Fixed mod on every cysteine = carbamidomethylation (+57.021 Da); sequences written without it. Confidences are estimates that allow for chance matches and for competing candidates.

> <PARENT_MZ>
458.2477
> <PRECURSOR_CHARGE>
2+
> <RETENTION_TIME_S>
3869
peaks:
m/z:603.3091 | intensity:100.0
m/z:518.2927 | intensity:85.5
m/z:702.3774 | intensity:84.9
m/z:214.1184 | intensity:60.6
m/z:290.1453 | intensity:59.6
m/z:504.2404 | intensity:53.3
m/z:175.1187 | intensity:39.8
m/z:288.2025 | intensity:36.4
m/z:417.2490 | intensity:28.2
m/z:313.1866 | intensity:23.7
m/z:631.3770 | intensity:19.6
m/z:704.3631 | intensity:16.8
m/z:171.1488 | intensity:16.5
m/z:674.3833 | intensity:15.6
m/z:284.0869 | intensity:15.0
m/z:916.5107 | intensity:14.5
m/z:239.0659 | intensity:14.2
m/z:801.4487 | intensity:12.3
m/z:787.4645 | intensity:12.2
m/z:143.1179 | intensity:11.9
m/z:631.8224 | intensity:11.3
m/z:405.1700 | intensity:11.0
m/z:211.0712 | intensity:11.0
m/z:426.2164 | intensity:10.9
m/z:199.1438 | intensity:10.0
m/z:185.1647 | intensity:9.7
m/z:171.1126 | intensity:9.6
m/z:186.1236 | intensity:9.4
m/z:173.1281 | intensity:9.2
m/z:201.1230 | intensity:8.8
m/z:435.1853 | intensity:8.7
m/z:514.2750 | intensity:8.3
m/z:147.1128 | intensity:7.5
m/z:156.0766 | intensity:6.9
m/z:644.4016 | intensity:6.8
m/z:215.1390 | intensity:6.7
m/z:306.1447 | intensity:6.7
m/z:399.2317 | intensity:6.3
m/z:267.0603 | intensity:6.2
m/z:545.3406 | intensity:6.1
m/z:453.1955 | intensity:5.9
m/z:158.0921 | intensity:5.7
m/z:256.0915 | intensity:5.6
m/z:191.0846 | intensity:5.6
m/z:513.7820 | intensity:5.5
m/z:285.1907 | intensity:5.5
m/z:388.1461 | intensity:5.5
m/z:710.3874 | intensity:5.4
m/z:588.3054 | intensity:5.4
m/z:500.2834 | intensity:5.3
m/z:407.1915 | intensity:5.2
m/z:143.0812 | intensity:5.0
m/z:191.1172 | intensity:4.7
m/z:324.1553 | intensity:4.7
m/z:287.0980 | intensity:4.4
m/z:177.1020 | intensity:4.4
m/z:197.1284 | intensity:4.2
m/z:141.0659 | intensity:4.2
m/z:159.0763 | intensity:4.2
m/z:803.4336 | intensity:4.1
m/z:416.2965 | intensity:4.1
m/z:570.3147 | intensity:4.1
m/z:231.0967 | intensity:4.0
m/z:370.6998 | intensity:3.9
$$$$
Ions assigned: 175.1187 = y_1; 290.1453 = y_2; 405.1700 = y_3; 504.2404 = y_4; 603.3091 = y_5; 702.3774 = y_6; 801.4487 = y_7; 214.1184 = b_2; 313.1866 = b_3; 158.0921 = y_1-NH3; 388.1461 = y_3-NH3; 186.1236 = a_2; 285.1907 = a_3; 171.1488 = int. VV-CO; 199.1438 = int. VV
What it could be:
#1 [+43.0058]-AVVVVDDR (99%)
PTMs: carbamylation on the N-terminus; Formula: C38H66N12O14; Calculated mass: 914.4821 Da; Error: -1.4 ppm; Matched intensity: 49%; Cleavages seen: 7 of 7; Protein: Paraspeckle component 1 (PSPC1, Q8WXF1); Location: 185-192; Taxon: Homo sapiens; Order taken from the database: none

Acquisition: Sample species: Homo sapiens. Experimental condition: strain: NB4; material: cells; medium: RPMI-1640; method: label-free nanoLC-MS/MS, Q Exactive, Top10 HCD. The digestion used trypsin. MS/MS fragmentation: HCD.